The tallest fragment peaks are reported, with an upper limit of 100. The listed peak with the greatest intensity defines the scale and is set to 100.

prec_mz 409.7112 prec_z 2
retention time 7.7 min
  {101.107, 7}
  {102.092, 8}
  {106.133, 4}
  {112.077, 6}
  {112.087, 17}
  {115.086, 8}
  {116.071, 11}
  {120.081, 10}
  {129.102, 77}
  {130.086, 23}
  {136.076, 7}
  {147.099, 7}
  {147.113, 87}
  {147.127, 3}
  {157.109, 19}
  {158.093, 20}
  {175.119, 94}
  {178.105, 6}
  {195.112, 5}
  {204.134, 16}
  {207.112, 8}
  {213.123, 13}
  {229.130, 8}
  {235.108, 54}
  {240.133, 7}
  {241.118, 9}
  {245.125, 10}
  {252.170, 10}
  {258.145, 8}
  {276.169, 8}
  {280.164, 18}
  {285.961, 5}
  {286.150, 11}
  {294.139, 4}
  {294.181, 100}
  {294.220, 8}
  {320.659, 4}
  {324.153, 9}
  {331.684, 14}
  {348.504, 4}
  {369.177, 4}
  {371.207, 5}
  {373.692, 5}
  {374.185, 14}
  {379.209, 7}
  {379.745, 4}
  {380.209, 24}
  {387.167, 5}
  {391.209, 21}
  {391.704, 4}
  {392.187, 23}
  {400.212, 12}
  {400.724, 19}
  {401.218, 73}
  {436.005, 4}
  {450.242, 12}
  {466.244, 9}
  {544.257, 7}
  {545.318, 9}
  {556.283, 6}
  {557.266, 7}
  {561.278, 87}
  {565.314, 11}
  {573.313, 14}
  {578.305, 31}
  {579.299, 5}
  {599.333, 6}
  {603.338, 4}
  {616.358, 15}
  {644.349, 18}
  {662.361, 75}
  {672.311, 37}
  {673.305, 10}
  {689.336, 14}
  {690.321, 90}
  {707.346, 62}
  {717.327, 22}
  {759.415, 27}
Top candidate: KEEMPGK, 80%
Marked peaks: 147.113 -> y1; 204.134 -> y2; 561.278 -> y5; 690.321 -> y6; 258.145 -> b2; 672.311 -> b6; 129.102 -> y1-H2O; 130.086 -> y1-NH3; 544.257 -> y5-NH3; 240.133 -> b2-H2O; 241.118 -> b2-NH3; 369.177 -> b3-H2O; 101.107 -> a1

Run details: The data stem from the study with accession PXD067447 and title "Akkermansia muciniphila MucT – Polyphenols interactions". The sample derives from Akkermansia muciniphila ATCC BAA-835. Conditions of this sample: strain: MucT (ATCC BAA-835); material: cells; medium: basal medium; treatment: vehicle control; time: 21 h. Proteolytic enzyme: trypsin. Instrument = Orbitrap Exploris 480; fragmentation = HCD.